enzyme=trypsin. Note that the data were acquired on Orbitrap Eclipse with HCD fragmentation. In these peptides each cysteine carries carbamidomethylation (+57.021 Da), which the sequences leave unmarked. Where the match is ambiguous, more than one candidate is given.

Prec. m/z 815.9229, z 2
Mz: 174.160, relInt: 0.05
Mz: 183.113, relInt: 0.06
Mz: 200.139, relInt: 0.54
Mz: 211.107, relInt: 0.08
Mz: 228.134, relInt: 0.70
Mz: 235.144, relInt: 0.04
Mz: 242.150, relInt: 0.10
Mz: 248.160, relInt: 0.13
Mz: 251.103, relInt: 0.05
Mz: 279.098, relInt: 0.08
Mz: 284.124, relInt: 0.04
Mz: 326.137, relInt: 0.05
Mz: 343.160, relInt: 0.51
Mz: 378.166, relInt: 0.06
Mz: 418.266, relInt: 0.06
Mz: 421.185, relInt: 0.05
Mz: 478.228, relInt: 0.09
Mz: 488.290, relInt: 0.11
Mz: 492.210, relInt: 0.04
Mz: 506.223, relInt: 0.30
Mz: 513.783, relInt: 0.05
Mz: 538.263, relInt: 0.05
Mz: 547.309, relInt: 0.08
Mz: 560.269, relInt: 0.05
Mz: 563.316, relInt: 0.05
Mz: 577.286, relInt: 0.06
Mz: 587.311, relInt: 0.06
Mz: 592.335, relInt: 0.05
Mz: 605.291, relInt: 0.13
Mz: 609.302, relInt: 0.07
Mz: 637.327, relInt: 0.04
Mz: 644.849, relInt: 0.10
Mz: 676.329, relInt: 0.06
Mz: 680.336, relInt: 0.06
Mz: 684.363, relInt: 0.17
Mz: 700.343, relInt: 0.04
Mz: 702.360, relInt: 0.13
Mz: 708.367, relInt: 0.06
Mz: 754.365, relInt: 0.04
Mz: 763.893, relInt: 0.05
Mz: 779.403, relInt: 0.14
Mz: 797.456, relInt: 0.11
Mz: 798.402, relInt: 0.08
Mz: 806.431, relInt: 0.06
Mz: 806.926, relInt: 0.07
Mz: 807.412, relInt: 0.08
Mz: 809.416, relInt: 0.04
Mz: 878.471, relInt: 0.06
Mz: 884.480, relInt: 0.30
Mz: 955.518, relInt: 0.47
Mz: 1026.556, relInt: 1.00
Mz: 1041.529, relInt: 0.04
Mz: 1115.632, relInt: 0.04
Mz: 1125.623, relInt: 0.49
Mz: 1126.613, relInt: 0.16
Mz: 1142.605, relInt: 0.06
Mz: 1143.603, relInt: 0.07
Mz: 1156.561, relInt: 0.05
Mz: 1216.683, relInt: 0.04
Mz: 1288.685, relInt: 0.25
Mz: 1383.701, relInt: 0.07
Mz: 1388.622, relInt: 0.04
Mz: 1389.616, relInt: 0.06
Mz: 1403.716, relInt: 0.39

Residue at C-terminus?
Lysine [K].

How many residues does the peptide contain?
Its length is 15 residues.

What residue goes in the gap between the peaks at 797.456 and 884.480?
Peak-to-peak difference 87.024; matches serine (S), residue mass 87.032.

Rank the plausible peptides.
#1 NLDYVAASIHEAVTK	very high, 99%

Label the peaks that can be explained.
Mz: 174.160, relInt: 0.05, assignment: ?
Mz: 183.113, relInt: 0.06, assignment: ?
Mz: 200.139, relInt: 0.54, assignment: a2
Mz: 211.107, relInt: 0.08, assignment: b2-NH3
Mz: 228.134, relInt: 0.70, assignment: b2
Mz: 235.144, relInt: 0.04, assignment: ?
Mz: 242.150, relInt: 0.10, assignment: int(VAA)
Mz: 248.160, relInt: 0.13, assignment: y2
Mz: 251.103, relInt: 0.05, assignment: int(DY-CO)
Mz: 279.098, relInt: 0.08, assignment: int(DY)
Mz: 284.124, relInt: 0.04, assignment: ?
Mz: 326.137, relInt: 0.05, assignment: b3-NH3
Mz: 343.160, relInt: 0.51, assignment: b3
Mz: 378.166, relInt: 0.06, assignment: int(DYV)
Mz: 418.266, relInt: 0.06, assignment: y4
Mz: 421.185, relInt: 0.05, assignment: ?
Mz: 478.228, relInt: 0.09, assignment: a4
Mz: 488.290, relInt: 0.11, assignment: ?
Mz: 492.210, relInt: 0.04, assignment: ?
Mz: 506.223, relInt: 0.30, assignment: b4
Mz: 513.783, relInt: 0.05, assignment: y10²⁺
Mz: 538.263, relInt: 0.05, assignment: ?
Mz: 547.309, relInt: 0.08, assignment: y5
Mz: 560.269, relInt: 0.05, assignment: ?
Mz: 563.316, relInt: 0.05, assignment: y11²⁺
Mz: 577.286, relInt: 0.06, assignment: ?
Mz: 587.311, relInt: 0.06, assignment: ?
Mz: 592.335, relInt: 0.05, assignment: ?
Mz: 605.291, relInt: 0.13, assignment: b5
Mz: 609.302, relInt: 0.07, assignment: ?
Mz: 637.327, relInt: 0.04, assignment: ?
Mz: 644.849, relInt: 0.10, assignment: y12²⁺
Mz: 676.329, relInt: 0.06, assignment: b6
Mz: 680.336, relInt: 0.06, assignment: ?
Mz: 684.363, relInt: 0.17, assignment: y6
Mz: 700.343, relInt: 0.04, assignment: ?
Mz: 702.360, relInt: 0.13, assignment: y13²⁺
Mz: 708.367, relInt: 0.06, assignment: ?
Mz: 754.365, relInt: 0.04, assignment: ?
Mz: 763.893, relInt: 0.05, assignment: ?
Mz: 779.403, relInt: 0.14, assignment: ?
Mz: 797.456, relInt: 0.11, assignment: y7
Mz: 798.402, relInt: 0.08, assignment: ?
Mz: 806.431, relInt: 0.06, assignment: ?
Mz: 806.926, relInt: 0.07, assignment: parent-H2O²⁺
Mz: 807.412, relInt: 0.08, assignment: parent-NH3²⁺
Mz: 809.416, relInt: 0.04, assignment: ?
Mz: 878.471, relInt: 0.06, assignment: ?
Mz: 884.480, relInt: 0.30, assignment: y8
Mz: 955.518, relInt: 0.47, assignment: y9
Mz: 1026.556, relInt: 1.00, assignment: y10
Mz: 1041.529, relInt: 0.04, assignment: ?
Mz: 1115.632, relInt: 0.04, assignment: ?
Mz: 1125.623, relInt: 0.49, assignment: y11
Mz: 1126.613, relInt: 0.16, assignment: ?
Mz: 1142.605, relInt: 0.06, assignment: ?
Mz: 1143.603, relInt: 0.07, assignment: ?
Mz: 1156.561, relInt: 0.05, assignment: ?
Mz: 1216.683, relInt: 0.04, assignment: ?
Mz: 1288.685, relInt: 0.25, assignment: y12
Mz: 1383.701, relInt: 0.07, assignment: ?
Mz: 1388.622, relInt: 0.04, assignment: ?
Mz: 1389.616, relInt: 0.06, assignment: ?
Mz: 1403.716, relInt: 0.39, assignment: y13

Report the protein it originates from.
Aspartate aminotransferase (Got1, G3GZZ0), residues 397 to 411.